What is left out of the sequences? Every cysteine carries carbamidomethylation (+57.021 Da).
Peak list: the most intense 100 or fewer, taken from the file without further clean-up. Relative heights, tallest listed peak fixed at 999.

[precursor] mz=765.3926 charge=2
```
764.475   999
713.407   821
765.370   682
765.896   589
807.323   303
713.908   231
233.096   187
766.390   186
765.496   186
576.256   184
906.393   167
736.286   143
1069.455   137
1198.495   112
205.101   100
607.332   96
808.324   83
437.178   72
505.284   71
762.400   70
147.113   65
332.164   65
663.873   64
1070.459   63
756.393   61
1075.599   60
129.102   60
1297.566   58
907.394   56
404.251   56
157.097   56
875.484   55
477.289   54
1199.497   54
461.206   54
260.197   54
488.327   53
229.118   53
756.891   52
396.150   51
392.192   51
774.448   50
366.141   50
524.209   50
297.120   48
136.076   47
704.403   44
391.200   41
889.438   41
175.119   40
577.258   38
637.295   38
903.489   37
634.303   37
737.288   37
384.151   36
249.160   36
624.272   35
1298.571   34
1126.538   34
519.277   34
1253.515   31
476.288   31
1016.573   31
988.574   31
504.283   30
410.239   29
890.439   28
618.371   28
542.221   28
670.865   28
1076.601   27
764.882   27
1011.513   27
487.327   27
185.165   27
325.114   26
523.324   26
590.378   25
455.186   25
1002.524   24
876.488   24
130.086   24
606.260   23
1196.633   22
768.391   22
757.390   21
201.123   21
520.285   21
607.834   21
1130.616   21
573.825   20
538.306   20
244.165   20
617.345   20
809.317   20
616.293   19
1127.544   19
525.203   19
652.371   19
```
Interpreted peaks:
y1 147.113
y2 260.197
y4 404.251
y5 519.277
y6 634.303
y7 762.400
y8 875.484
y9 988.574
y10 1075.599
y10 2+ 538.306
y11 2+ 573.825
b3 297.120
b4 384.151
b5 455.186
b6 542.221
b8 768.391
b10 1011.513
b11 1126.538
y1-H2O 129.102
y1-NH3 130.086
y6-H2O 616.293
b4-H2O 366.141
b5-H2O 437.178
b6-H2O 524.209
b7-H2O 637.295
p-H2O 2+ 756.393
y5 isotope 520.285
p-H2O 2+ isotope 756.891
p-H2O 2+ 2nd isotope 757.390
y8 isotope 876.488
y10 isotope 1076.601
b11 isotope 1127.544
Proposed peptide: [Gln->pyro-Glu]-QGQSASLIKDDGSIK
Confidence in the match: 99%
Chemical formula: C64H108N18O25; Error: -1.7 ppm; Observed mass: 1528.771 Da
Probable second peptide in the scan: TMVEYVACPSCGR, charge 2, m/z 765.33; its peaks: y1 175.119, b2 233.096, b3 332.164, b4 461.206, y5 576.256, b5 624.272, y6 736.286, y7 807.323, y8 906.393, y9 1069.455, y10 1198.495, y11 1297.566

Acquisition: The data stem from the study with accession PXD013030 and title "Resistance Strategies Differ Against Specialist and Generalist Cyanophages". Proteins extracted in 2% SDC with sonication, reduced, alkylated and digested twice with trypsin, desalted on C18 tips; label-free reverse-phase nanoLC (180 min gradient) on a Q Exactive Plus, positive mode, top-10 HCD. Recorded for this sample: organism: Synechococcus; treatment: cyanophage infection. Digested with trypsin. Ion dissociation was performed by HCD.